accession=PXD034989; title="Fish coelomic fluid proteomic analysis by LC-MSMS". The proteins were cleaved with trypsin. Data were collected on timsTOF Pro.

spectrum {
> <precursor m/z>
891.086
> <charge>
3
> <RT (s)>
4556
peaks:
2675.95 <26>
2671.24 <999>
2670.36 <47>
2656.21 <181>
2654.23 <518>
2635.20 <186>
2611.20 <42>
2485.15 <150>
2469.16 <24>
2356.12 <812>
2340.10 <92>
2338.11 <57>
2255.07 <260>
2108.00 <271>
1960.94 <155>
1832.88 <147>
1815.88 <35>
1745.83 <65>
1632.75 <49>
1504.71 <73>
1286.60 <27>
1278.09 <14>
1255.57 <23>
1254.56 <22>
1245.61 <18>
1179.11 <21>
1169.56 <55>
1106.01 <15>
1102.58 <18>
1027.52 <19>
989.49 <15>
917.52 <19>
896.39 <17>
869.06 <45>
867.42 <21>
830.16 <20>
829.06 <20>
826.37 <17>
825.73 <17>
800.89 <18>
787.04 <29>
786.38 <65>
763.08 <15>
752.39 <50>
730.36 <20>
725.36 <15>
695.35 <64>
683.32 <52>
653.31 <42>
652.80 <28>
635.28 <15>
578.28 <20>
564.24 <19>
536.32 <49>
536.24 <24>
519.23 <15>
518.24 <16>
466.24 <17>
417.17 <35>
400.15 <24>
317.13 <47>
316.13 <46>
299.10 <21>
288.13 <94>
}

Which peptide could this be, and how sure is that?
WETFFQSLQHISNADDTDFNKK (secure)

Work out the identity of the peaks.
mz,ion
2671.24,prec
2356.12,y20
2108.00,y18
2255.07,y19
1960.94,y17
2485.15,y21
1832.88,y16
288.13,a2
1504.71,b12
1745.83,y15
2338.11,y20-H2O
1169.56,y20-H2O++
752.39,y6
536.32,y4
1632.75,y14
316.13,b2
653.31,b10++ iso1
417.17,b3
1815.88,y16-NH3
652.80,b10++
1286.60,b10-H2O
536.24,a4
1255.57,y11 iso1
1254.56,y11
867.42,y7
829.06,y21+++
564.24,b4
800.89,b13-H2O++
466.24,int(SLQH)
518.24,y9-H2O++